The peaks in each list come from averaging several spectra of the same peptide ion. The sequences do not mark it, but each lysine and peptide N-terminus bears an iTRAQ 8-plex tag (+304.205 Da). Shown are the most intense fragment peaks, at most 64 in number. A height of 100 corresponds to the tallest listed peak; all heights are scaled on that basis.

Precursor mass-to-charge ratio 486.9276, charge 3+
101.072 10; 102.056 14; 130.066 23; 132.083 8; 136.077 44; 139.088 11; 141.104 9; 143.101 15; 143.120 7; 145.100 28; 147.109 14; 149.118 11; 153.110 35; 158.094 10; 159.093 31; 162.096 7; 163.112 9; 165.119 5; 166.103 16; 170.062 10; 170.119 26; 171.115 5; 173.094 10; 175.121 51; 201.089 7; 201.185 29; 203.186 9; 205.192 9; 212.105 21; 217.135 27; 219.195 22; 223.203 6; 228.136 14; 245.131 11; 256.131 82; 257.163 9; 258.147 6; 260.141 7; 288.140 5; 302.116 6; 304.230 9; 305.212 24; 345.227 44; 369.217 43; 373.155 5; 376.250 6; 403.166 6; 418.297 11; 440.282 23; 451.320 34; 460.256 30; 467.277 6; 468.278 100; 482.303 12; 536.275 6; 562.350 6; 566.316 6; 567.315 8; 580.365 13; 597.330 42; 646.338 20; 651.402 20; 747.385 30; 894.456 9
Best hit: YPFTWDAVR 0.99
Elemental formula: C63[13C]7H99N16[15N]O17
Calculated mass: 1457.7610 Da
Bonds covered: 7 of 8
Protein: Maltose/maltodextrin-binding periplasmic protein (malE, P0AEX9)
Residues: 116-124
Protein's organism: Escherichia coli
Order not fixed by the main ion series: A7-V8
Peak annotations:
y1 +R	175.121
y3 +AV	345.227
y4 +D	460.256
y5 +W	646.338
y6 +T	747.385
y7 +F	894.456
b1 +Y	468.278
y1-NH3	158.094
y2-NH3	257.163
a1	440.282
int WDA	373.155
int TWD	403.166
imm(Y)	136.077
imm(W)	159.093
cleaved tag	305.212

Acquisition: Sample: Escherichia coli. Fragmentation was carried out by HCD.